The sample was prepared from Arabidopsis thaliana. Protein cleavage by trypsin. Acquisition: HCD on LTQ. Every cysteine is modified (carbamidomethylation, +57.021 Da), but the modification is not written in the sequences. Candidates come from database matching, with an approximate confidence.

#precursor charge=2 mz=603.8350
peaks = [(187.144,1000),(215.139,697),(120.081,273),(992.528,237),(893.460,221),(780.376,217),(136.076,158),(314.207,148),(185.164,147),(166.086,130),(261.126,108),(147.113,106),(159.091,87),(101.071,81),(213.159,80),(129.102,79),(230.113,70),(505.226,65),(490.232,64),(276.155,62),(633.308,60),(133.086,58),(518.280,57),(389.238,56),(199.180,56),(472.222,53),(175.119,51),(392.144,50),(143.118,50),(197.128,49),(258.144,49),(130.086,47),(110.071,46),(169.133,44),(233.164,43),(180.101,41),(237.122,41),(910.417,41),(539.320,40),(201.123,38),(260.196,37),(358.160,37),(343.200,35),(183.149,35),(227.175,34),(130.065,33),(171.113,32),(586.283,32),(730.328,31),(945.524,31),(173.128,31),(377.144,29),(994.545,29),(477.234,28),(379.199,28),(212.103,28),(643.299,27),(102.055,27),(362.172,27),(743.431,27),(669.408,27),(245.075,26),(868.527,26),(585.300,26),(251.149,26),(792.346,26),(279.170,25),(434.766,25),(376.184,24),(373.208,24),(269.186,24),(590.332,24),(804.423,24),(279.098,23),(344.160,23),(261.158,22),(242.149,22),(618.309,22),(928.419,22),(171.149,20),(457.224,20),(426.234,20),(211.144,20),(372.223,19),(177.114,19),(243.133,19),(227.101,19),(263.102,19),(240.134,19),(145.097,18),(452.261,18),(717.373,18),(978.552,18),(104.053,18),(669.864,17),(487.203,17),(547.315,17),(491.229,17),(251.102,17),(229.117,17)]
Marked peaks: 147.113 (y1 +K); 276.155 (y2 +E); 389.238 (y3 +I); 518.280 (y4 +E); 633.308 (y5 +D); 780.376 (y6 +F); 893.460 (y7 +L); 992.528 (y8 +V); 215.139 (b2 +TL); 314.207 (b3 +V); 129.102 (y1-H2O); 130.086 (y1-NH3); 258.144 (y2-H2O); 197.128 (b2-H2O); 187.144 (a2); 185.164 (int LV-CO); 213.159 (int LV); 233.164 (int LF-CO); 243.133 (int EI); 245.075 (int DE); 261.158 (int LF); 263.102 (int FD); 358.160 (int DEI); 376.184 (int LFD); 392.144 (int FDE); 487.203 (int DEIE); 505.226 (int LFDE); 102.055 (imm E); 120.081 (imm F)
Candidate peptides:
1) TLVLFDEIEK - 0.99
Modifications: none
Theoretical neutral mass: 1205.6544 Da
Mass error: +0.9 ppm
Explained intensity: 61%
Peptide ends: one end was not made by the enzyme
Order taken from the database: T1-L2